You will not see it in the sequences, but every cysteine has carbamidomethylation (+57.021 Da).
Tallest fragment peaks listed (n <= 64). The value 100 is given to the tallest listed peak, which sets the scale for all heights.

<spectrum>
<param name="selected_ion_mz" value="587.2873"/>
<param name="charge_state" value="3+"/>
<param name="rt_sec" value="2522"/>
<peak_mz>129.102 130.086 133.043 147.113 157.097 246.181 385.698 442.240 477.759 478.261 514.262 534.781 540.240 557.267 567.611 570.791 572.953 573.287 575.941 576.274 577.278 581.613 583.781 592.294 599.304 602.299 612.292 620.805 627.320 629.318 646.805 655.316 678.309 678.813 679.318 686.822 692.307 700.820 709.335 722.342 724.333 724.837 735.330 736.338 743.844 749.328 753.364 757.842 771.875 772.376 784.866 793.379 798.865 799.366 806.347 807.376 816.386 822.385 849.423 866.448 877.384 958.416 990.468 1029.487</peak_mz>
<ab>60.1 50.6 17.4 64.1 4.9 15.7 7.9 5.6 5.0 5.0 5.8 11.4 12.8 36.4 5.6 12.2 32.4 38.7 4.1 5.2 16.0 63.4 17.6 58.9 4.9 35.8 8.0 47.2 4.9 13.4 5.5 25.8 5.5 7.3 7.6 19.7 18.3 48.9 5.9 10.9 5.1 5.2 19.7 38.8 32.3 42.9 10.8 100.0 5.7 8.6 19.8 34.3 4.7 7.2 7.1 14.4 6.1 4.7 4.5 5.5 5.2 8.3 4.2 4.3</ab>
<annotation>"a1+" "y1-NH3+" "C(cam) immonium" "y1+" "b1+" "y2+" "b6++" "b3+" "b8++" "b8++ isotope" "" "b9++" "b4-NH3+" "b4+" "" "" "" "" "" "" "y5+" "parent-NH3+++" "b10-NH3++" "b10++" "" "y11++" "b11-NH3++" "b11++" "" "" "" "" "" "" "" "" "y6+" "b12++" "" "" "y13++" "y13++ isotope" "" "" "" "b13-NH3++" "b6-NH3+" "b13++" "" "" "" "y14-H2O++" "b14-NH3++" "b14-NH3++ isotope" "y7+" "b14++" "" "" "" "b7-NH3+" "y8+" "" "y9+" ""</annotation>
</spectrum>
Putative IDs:
1. [Carbamyl]-LREDGRLANDGCNVK 90%
Calculated mass: 1758.8431 Da | Precursor mass error: -1.7 ppm | Explained intensity: 70% | Cleavages seen: 13 of 14 | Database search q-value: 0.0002 | From protein: Large ribosomal subunit protein uL16 (LOC113504531, A0A7E5WQP8) | Protein positions: 184-198 | Taxon: Trichoplusia ni

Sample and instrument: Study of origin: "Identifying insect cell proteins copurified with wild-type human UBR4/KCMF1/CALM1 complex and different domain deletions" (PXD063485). The sample material stems from Trichoplusia ni. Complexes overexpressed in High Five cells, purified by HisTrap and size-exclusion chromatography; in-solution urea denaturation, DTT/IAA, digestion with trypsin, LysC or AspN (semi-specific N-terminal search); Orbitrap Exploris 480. Experimental condition: strain: High Five cells; material: purified recombinant human UBR4/KCMF1/CALM1 complex with copurified insect proteins; extract: HisTrap affinity and size-exclusion purification. The sample was digested using trypsin. Recorded with HCD fragmentation (instrument: Orbitrap Exploris 480).